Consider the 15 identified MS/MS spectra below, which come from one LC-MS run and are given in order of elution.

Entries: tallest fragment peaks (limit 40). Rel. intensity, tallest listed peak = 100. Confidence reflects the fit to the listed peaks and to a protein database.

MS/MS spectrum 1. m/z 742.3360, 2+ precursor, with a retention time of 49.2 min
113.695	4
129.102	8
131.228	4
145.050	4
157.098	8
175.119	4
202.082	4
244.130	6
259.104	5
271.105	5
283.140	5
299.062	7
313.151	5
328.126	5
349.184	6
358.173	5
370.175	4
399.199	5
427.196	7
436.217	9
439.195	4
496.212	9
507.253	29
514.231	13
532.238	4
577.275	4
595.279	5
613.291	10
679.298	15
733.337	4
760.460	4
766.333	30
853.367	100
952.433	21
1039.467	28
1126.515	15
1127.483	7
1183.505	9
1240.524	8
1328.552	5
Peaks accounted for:
175.119 y1 +R
349.184 y3 +SS
436.217 y4 +S
507.253 y5 +A
679.298 y7 +GD
766.333 y8 +S
853.367 y9 +S
952.433 y10 +V
1039.467 y11 +S
157.098 b2 +VG
244.130 b3 +S
358.173 b5 +GG
532.238 b7 +SS
283.140 b4-18
427.196 b6-18
514.231 b7-18
613.291 b8-18
129.102 a2
733.337 prec-18(2+)
202.082 internal GSG
259.104 internal GSGG
Likeliest peptide: VGSGGSSVSSGDASSSR (confidence 99%)
Mods: none

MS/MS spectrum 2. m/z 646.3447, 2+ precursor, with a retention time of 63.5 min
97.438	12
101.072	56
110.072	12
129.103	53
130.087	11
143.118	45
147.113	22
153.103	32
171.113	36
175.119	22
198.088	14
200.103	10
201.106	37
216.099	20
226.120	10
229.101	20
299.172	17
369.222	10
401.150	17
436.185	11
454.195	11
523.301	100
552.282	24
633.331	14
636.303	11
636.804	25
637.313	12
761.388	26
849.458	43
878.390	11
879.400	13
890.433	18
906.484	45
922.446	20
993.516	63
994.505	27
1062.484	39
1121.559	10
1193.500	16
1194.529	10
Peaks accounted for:
175.119 y1 +R
369.222 y3 +PP
523.301 y5 +PG
849.458 y8 +PTQ
906.484 y9 +G
993.516 y10 +S
1121.559 y11 +Q
171.113 b2 +AV
299.172 b3 +Q
552.282 y11-18(2+)
153.103 b2-18
143.118 a2
198.088 internal QS-18
216.099 internal QS
226.120 internal QP
101.072 imm. Q
Likeliest peptide: AVQSGPTQPGPPR (confidence 99%)
Mods: none

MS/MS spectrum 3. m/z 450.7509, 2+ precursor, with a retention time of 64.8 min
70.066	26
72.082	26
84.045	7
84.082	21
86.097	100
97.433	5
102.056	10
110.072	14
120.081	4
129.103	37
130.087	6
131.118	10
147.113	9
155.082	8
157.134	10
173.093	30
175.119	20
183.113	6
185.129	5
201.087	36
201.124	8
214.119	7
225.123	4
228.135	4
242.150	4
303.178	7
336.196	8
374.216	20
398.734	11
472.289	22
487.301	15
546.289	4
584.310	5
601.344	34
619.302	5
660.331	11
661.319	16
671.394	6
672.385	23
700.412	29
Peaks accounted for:
175.119 y1 +R
303.178 y2 +Q
374.216 y3 +A
487.301 y4 +L
601.344 y5 +N
700.412 y6 +V
201.087 b2 +AE
173.093 a2
157.134 internal LA-28
185.129 internal LA
214.119 internal VN
228.135 internal NL
72.082 imm. V
84.045 imm. E-18
86.097 imm. L/I
102.056 imm. E
Likeliest peptide: AEVNLAQR (confidence 99%)
Mods: none

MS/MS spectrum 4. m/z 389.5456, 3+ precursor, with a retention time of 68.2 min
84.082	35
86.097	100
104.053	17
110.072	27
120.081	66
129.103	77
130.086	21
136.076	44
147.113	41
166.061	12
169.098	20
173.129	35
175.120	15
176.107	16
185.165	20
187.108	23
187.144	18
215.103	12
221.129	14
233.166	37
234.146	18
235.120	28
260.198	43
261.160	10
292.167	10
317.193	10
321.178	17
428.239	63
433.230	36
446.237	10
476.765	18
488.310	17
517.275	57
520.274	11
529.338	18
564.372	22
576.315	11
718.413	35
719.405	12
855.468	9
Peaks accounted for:
147.113 y1 +K
234.146 y2 +S
321.178 y3 +S
718.413 y8
855.468 y9 +H
428.239 y9(2+)
476.765 y10(2+) +P
215.103 b2 +VD
129.103 y1-18
130.086 y1-17
529.338 y5-18
187.108 a2
84.082 imm. K-17
86.097 imm. L/I
110.072 imm. H
Likeliest peptide: VDPHGGGLLSSK (confidence 99%)
Mods: none

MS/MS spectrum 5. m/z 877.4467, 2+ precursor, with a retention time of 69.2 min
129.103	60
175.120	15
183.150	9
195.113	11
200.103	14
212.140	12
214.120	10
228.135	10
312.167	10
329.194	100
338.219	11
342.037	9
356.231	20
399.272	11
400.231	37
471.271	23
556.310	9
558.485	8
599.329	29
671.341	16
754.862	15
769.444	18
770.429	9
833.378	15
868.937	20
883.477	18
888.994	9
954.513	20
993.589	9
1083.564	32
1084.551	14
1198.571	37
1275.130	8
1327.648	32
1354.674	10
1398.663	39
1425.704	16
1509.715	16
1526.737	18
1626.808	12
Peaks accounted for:
175.120 y1 +R
329.194 y3 +PG
400.231 y4 +A
471.271 y5 +A
599.329 y6 +Q
769.444 y8 +GL
883.477 y9 +N
954.513 y10 +A
1083.564 y11 +E
1198.571 y12 +D
1327.648 y13 +E
1398.663 y14 +A
1526.737 y15 +Q
356.231 b3 +KVQ
556.310 b5 +AE
671.341 b6 +D
1354.674 b13
1425.704 b14 +A
312.167 y3-17
1509.715 y15-17
754.862 y15-18(2+)
338.219 b3-18
868.937 prec-17(2+)
200.103 internal QA
228.135 internal VQ
Likeliest peptide: KVQAEDEANGLQAAPGR (confidence 99%)
Mods: none

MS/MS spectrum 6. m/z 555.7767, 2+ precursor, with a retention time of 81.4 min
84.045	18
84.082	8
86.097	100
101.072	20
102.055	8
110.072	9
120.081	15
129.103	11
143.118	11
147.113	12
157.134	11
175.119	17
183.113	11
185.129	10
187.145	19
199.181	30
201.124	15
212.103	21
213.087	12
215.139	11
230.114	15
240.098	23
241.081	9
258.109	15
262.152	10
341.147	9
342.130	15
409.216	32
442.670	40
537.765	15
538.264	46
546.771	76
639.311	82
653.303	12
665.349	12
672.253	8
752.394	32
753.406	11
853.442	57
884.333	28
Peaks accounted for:
175.119 y1 +R
262.152 y2 +S
409.216 y3 +F
538.264 y4 +E
639.311 y5 +T
752.394 y6 +L
853.442 y7 +T
258.109 b2 +QE
240.098 b2-18
241.081 b2-17
341.147 b3-18
342.130 b3-17
101.072 a1
230.114 a2
546.771 prec-18(2+)
187.145 internal TL-28
215.139 internal TL
84.045 imm. E-18
86.097 imm. L/I
102.055 imm. E
120.081 imm. F
Likeliest peptide: QETLTEFSR (confidence 99%)
Mods: none

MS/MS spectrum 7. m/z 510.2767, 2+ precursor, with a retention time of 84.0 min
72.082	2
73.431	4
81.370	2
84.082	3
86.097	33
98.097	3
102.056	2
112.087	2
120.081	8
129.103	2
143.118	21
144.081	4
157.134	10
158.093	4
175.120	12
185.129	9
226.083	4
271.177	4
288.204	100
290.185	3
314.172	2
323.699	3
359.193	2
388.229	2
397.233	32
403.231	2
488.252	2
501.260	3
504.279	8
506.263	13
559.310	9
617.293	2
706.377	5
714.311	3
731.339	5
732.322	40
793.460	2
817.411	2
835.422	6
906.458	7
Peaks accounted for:
559.310 y5
706.377 y6 +F
835.422 y7 +E
906.458 y8 +A
185.129 b2 +IA
314.172 b3 +E
129.103 y1-18
817.411 y7-18
157.134 a2
72.082 imm. V
84.082 imm. K-17
86.097 imm. L/I
102.056 imm. E
120.081 imm. F
Likeliest peptide: IAEFPESVK (confidence 99%)
Mods: none

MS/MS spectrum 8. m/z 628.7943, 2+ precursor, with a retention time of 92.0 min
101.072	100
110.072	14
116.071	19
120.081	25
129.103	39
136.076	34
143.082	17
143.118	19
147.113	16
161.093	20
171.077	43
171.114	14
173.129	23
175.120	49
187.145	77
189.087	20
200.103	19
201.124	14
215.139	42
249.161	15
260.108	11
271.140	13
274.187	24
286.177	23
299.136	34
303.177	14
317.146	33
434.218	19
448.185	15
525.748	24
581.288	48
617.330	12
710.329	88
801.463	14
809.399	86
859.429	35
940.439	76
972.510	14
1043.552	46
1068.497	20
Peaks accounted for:
175.120 y1 +R
303.177 y2 +Q
434.218 y3 +M
581.288 y4 +F
710.329 y5 +E
809.399 y6 +V
940.439 y7 +M
1068.497 y8 +Q
189.087 b2 +ST
317.146 b3 +Q
448.185 b4 +M
525.748 y8-18(2+)
171.077 b2-18
299.136 b3-18
161.093 a2
260.108 internal QM
101.072 imm. Q
120.081 imm. F
Likeliest peptide: STQMVEFMQR (confidence 99%)
Mods: none

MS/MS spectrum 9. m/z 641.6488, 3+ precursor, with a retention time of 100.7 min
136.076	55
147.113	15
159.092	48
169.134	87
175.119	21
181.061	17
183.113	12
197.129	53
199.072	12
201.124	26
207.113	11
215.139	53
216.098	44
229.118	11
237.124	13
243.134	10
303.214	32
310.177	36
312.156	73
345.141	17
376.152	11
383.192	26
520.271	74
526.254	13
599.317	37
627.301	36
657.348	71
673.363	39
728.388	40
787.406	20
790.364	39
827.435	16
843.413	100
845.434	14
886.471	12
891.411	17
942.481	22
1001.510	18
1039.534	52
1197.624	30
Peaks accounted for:
175.119 y1 +R
303.214 y2 +K
673.363 y6
787.406 y7 +N
886.471 y8 +V
1001.510 y9 +D
1197.624 y11 +PV
599.317 y11(2+)
216.098 b2 +SQ
345.141 b3 +E
199.072 b2-17
312.156 internal PVD
Likeliest peptide: SQEFSFPVDVNPASDKR (confidence 99%)
Mods: none
Likely also present: EIPVDAPWQAR/2 at m/z 641.34, with b2 243.134, y5 657.348, y6 728.388, y7 843.413, y8 942.481, y9 1039.534

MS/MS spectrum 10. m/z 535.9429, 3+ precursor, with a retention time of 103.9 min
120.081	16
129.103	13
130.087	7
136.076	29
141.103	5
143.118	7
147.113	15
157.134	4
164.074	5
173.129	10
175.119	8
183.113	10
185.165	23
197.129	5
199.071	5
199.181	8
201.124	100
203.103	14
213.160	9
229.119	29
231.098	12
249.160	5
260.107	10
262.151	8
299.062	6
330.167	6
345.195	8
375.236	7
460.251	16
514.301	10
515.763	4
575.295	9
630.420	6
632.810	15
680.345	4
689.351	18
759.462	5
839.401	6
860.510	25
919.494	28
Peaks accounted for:
147.113 y1 +K
919.494 y8
460.251 y8(2+)
575.295 y10(2+) +TE
632.810 y11(2+) +D
689.351 y12(2+) +L
229.119 b2 +DL
129.103 y1-18
130.087 y1-17
515.763 y9-18(2+)
680.345 y12-18(2+)
201.124 a2
203.103 internal TE-28
231.098 internal TE
330.167 internal LDT
Likeliest peptide: DLLDTEPMKELSSK (confidence 90%)
Mods: none

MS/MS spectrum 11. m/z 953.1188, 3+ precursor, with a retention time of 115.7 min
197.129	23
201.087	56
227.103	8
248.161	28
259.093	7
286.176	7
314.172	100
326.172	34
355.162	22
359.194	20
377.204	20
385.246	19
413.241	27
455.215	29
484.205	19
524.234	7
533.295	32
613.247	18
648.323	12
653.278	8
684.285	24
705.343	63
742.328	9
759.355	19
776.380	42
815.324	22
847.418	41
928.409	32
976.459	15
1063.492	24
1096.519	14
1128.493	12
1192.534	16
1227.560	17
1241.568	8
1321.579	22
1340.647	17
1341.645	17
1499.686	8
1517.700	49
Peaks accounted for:
248.161 y2 +TK
377.204 y3 +E
533.295 y5 +GV
648.323 y6 +D
705.343 y7 +G
776.380 y8 +A
847.418 y9 +A
976.459 y10 +E
1063.492 y11 +S
1192.534 y12 +E
1321.579 y13 +E
1517.700 y15 +PV
759.355 y15(2+)
201.087 b2 +AE
314.172 b3 +L
413.241 b4 +V
1096.519 b10
1227.560 b11 +M
1340.647 b12 +L
359.194 y3-18
1499.686 y15-18
286.176 a3
385.246 a4
197.129 internal VP
227.103 internal PE
259.093 internal EE
326.172 internal VPE
355.162 internal PEQ
455.215 internal PVEE
484.205 internal PEQE
613.247 internal PEQEE
684.285 internal PEQEEA
1341.645 b12 13C
Likeliest peptide: AELVPEQEEAMLPVEESEAAGDGVETK (confidence 99%)
Mods: none

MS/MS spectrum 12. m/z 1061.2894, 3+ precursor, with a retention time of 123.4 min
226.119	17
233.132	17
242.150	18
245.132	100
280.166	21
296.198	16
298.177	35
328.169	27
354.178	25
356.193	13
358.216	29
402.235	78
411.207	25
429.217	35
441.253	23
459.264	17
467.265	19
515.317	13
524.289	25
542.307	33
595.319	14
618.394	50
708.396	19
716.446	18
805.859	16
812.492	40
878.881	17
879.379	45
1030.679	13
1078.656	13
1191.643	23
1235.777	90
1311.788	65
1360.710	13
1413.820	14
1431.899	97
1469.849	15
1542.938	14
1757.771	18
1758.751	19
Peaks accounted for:
402.235 y4
515.317 y5 +L
812.492 y8 +PTV
1235.777 y12
618.394 y12(2+)
1431.899 y14 +PV
716.446 y14(2+)
1078.656 y20(2+)
1311.788 y24(2+)
245.132 b2 +IM
358.216 b3 +L
459.264 b4 +T
1542.938 y15-17
441.253 b4-18
542.307 b5-18
226.119 internal PQ
242.150 internal QI
280.166 internal PTV-18
296.198 internal VPV
298.177 internal PTV
354.178 internal PQQ
356.193 internal QLN
467.265 internal PQQI
595.319 internal PQQIQ
Likeliest peptide: IMLTTPQQIQLNQLQPVPVVKPTVLPGTK (confidence 90%)
Mods: none

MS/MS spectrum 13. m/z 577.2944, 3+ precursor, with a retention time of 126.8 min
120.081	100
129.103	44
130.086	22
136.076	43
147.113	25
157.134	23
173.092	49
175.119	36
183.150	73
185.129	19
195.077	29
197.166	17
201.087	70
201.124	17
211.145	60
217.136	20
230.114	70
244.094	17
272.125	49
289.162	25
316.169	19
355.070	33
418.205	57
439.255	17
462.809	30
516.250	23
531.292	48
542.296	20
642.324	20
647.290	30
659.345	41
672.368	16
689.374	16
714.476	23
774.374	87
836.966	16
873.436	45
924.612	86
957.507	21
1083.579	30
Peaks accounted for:
175.119 y1 +R
289.162 y2 +N
418.205 y3 +E
531.292 y4 +L
659.345 y5 +Q
774.374 y6 +D
873.436 y7 +V
1083.579 y9 +PL
542.296 y9(2+)
201.087 b2 +AE
272.125 b3 +A
516.250 b5 +LM
647.290 b6 +M
642.324 y5-17
173.092 a2
157.134 internal AL-28
183.150 internal PL-28
185.129 internal AL
211.145 internal PL
244.094 internal DQ
316.169 internal ALM
Likeliest peptide: AEALMMPLVDQLENR (confidence 99%)
Mods: none

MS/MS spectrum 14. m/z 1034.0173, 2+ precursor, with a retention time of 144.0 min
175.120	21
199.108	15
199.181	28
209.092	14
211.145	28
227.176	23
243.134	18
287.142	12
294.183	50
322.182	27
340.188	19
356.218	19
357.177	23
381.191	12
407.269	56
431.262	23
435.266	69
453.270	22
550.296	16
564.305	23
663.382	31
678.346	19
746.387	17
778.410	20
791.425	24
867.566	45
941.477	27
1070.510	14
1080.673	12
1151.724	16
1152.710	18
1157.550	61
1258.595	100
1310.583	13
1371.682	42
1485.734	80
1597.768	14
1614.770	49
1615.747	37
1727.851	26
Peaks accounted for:
175.120 y1 +R
322.182 y2 +F
435.266 y3 +L
550.296 y4 +D
663.382 y5 +L
778.410 y6 +D
941.477 y7 +Y
1070.510 y8 +E
1157.550 y9 +S
1258.595 y10 +T
1371.682 y11 +L
1485.734 y12 +N
1614.770 y13 +E
1727.851 y14 +L
340.188 b3 +EPL
453.270 b4 +L
209.092 b2-18
564.305 b5-18
678.346 b6-18
791.425 b7-18
1615.747 b14-17
199.108 a2
199.181 internal LL-28
211.145 internal PL
227.176 internal LL
243.134 internal LE
356.218 internal LLE
357.177 internal LEN
Likeliest peptide: EPLLENLTSEYDLDLFR (confidence 99%)
Mods: none

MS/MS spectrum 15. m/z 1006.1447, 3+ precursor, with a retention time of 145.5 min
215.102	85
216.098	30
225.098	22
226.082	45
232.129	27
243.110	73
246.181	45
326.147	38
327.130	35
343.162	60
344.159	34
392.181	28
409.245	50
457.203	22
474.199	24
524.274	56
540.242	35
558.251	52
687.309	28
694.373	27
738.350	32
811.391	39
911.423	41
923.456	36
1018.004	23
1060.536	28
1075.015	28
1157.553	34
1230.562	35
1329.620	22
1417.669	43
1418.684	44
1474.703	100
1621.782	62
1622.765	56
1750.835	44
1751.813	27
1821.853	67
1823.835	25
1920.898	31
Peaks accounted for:
246.181 y2 +VK
409.245 y3 +Y
524.274 y4 +D
694.373 y6 +AV
1060.536 y9 +HTQ
1417.669 y12 +PME
1474.703 y13 +G
1621.782 y14 +F
811.391 y14(2+)
1750.835 y15 +E
1821.853 y16 +A
911.423 y16(2+)
1920.898 y17 +V
1075.015 y19(2+) +DI
215.102 b2 +DV
343.162 b3 +Q
457.203 b4 +N
558.251 b5 +T
540.242 b5-18
687.309 b6-18
216.098 internal NT
243.110 internal QN
326.147 internal QNT-18
344.159 internal QNT
392.181 internal YDI
1418.684 y12 13C
Likeliest peptide: DVQNTFYDIVAEFGPMEHTQAVDYVK (confidence 99%)
Mods: none

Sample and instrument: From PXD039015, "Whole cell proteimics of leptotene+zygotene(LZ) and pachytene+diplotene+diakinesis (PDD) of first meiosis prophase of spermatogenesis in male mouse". Biological source: Mus musculus. Proteins were proteolysed with trypsin. Instrument and fragmentation method: Q Exactive Plus, HCD.